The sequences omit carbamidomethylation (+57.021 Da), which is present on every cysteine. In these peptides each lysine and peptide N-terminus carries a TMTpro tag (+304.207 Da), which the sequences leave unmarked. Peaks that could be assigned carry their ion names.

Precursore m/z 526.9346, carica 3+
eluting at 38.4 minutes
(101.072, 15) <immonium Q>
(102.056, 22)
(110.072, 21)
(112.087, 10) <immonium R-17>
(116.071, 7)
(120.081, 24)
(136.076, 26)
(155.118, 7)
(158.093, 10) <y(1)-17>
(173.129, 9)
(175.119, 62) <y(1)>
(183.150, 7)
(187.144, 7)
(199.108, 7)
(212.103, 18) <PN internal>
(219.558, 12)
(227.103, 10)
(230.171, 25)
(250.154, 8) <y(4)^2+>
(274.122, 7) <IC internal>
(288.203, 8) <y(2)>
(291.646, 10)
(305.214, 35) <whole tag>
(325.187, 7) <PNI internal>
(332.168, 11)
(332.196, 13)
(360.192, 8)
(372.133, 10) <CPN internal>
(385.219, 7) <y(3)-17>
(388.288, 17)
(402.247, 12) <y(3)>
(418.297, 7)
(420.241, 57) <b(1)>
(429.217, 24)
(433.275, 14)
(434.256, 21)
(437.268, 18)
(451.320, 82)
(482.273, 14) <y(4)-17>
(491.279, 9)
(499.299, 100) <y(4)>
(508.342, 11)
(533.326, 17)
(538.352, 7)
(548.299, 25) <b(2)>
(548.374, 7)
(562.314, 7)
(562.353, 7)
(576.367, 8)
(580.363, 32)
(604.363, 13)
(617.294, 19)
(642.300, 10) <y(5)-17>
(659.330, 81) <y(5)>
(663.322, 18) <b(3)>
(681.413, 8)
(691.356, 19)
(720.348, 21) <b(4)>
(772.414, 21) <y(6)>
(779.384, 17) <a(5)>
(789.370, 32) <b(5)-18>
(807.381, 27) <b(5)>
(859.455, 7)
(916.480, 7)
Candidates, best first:
#1 DQDGSICPNIR: firm
Modified residues: only the fixed ones
Backbone bonds with an ion: 10 of 10
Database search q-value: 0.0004
Stretches of unproven order: none

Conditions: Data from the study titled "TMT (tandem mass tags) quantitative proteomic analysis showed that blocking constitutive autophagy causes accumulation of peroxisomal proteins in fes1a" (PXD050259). organism=Arabidopsis thaliana. Sample conditions: material: seedlings; medium: MS solid medium. Protease: trypsin. The instrument was Q Exactive HF, and the fragmentation method was HCD.